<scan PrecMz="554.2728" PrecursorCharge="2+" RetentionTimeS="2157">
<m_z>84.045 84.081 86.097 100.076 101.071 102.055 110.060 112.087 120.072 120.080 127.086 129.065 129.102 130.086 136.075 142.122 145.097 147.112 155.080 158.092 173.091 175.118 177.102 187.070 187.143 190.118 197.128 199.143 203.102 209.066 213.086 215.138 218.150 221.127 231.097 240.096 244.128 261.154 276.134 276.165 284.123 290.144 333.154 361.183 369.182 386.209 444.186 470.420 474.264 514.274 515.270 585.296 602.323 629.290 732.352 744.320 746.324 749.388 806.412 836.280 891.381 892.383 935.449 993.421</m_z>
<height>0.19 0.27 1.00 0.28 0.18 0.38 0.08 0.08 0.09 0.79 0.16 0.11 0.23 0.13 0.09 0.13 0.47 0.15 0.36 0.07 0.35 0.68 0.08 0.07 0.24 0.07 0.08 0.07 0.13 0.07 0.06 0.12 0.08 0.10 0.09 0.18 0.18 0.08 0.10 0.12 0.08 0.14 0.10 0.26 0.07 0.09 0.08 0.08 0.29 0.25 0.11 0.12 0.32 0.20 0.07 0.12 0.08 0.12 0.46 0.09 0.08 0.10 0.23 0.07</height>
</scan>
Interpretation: ATEGFQIADR
Chance of being right: 0.99
Modified residues: none; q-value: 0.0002; Order not shown by the fragments: A1-T2
Identified fragments: immonium L/I (86.097); immonium F (120.080); y1 (175.118); a2 (145.097); y7 (806.412); immonium E (102.055); b2-H2O (155.080); b2 (173.091); y5 (602.323); y4 (474.264); y3 (361.183); y8 (935.449); immonium E-H2O (84.045); immonium Q (101.071); y2 (290.144); int TE-CO (203.102); y6 (749.388); y5-NH3 (585.296); int FQ (276.134); int GFQ (333.154); int TE (231.097); b3-H2O (284.123); immonium R-NH3 (112.087); int EG (187.070); y1-NH3 (158.092); int TE-H2O (213.086)

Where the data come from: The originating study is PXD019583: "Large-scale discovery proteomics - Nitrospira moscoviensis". The specimen is from Nitrospira moscoviensis. Sample conditions: run type: fraction series; strain: M-1; genome: NZ_CP011801.1; material: cells; medium: NOB mineral salts medium with nitrite; setting: membrane bioreactor, steady state; extract: soluble protein fraction, high pH reversed-phase fractionated; fraction: high pH fraction 2. Digestion protease: trypsin. The peptides were measured on Q Exactive.